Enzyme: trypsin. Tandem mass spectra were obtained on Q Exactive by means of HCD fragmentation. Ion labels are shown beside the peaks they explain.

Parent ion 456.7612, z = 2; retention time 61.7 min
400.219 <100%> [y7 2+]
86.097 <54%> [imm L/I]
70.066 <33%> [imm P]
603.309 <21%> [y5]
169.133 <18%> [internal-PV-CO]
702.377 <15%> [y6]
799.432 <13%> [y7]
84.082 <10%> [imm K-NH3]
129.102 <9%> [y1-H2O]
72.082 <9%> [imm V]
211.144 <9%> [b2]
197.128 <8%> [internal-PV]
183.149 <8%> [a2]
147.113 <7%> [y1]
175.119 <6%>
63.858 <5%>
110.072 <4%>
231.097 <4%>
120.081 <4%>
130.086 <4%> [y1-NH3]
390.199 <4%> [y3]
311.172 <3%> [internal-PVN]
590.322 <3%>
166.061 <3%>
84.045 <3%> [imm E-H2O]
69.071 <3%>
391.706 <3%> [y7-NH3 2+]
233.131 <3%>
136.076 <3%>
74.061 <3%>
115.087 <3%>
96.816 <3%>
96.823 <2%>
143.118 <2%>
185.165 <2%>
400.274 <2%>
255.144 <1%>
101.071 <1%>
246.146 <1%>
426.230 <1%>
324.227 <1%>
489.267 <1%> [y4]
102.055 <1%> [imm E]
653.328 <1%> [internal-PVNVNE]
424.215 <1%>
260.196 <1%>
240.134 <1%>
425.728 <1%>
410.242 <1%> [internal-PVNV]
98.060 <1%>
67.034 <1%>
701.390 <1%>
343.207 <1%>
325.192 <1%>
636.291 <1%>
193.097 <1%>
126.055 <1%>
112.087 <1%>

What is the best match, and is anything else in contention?
#1 IPVNVNEK (prob. 0.99)

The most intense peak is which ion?
At m/z 400.219 the ion is y7 2+, which denotes the last 7 residues (PVNVNEK), charge 2+.

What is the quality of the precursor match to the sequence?
Using the theoretical m/z of 456.7611, one obtains an error of +0.2 ppm.